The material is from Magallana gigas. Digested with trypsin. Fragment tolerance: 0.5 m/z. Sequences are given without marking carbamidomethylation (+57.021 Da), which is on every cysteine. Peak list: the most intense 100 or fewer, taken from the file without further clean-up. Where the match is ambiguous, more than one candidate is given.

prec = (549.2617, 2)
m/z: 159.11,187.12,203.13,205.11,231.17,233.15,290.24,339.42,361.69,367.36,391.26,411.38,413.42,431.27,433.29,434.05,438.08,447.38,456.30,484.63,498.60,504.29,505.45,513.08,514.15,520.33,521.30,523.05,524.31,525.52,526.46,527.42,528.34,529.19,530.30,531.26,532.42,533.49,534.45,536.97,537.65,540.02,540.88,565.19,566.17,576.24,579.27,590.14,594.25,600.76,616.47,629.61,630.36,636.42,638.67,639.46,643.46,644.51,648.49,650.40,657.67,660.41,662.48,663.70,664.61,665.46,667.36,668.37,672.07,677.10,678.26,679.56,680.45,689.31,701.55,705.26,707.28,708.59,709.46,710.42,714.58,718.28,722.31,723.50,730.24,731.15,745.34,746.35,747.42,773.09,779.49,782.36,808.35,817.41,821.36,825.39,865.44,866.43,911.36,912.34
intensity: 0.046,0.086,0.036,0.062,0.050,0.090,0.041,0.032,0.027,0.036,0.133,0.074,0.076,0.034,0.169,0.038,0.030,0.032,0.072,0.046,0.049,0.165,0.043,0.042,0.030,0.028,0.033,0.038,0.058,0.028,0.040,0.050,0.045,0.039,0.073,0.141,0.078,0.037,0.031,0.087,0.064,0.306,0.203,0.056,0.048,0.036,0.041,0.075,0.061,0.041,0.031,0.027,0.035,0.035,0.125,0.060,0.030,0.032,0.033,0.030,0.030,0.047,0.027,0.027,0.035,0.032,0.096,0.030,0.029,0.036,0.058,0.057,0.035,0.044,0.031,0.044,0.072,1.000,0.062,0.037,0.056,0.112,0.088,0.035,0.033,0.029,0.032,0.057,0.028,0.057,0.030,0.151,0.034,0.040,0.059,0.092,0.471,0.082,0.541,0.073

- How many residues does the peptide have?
  Peptide length = 9 residues.

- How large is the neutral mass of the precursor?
  (m/z − 1.00728) × 2 = 1096.509 Da.

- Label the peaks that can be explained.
  y2 +DR (290.24); y3 +T (391.26); y4 +L (504.29); y5 +Y (667.36); y6 +D (782.36); y7 +E (911.36); b2 +SV (187.12); b4 +ED (431.27); b5 +Y (594.25); b6 +L (707.28); b7 +T (808.35); b5-H2O (576.24); b6-H2O (689.31); a2 (159.11); parent-H2O²⁺ (540.02); y4 13C (505.45); y5 13C (668.37); y7 13C (912.34)

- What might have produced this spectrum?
  SVEDYLTDR
Certainty: 0.99

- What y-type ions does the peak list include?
  y2, y3, y4, y5, y6 and y7.